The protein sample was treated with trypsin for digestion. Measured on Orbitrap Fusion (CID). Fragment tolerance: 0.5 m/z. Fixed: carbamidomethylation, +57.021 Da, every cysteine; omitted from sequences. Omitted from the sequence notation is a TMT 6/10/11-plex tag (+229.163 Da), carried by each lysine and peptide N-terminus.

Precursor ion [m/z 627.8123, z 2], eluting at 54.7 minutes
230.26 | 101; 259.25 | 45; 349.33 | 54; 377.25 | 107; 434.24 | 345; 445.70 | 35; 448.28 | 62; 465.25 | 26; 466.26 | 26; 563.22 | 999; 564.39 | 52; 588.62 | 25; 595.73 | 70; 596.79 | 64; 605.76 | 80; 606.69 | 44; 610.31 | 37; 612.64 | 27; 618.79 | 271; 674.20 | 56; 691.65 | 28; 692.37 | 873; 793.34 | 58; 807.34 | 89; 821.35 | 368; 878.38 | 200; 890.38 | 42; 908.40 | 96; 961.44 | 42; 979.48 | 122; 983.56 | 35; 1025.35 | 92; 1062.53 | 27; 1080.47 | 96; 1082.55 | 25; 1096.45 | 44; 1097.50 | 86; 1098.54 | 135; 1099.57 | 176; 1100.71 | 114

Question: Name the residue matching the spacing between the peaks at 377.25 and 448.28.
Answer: Observed difference: 71.03. Matching residue: alanine (A). Residue mass: 71.04.

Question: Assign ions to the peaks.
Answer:
434.24: y4
807.34: y7 +DEE
878.38: y8 +A
377.25: b1 +F
448.28: b2 +A
821.35: b5 +DEE
908.40: b6 +S
979.48: b7 +A
1080.47: b8 +T
259.25: y2-NH3
890.38: b6-H2O
961.44: b7-H2O
1062.53: b8-H2O
349.33: a1
793.34: a5
563.22: y5 or b3
692.37: y6 or b4
618.79: parent-H2O^2+

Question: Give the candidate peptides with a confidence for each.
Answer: FADEESATR (prob. 99%)

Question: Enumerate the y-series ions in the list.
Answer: y4, y7 and y8.

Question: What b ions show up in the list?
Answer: b1, b2, b5, b6, b7 and b8.

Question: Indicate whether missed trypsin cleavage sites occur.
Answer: It has none.

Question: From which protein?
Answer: Splicing factor U2af 38 kDa subunit (PAPYR_5106, A0ABQ8UJR6), residues 116 to 124.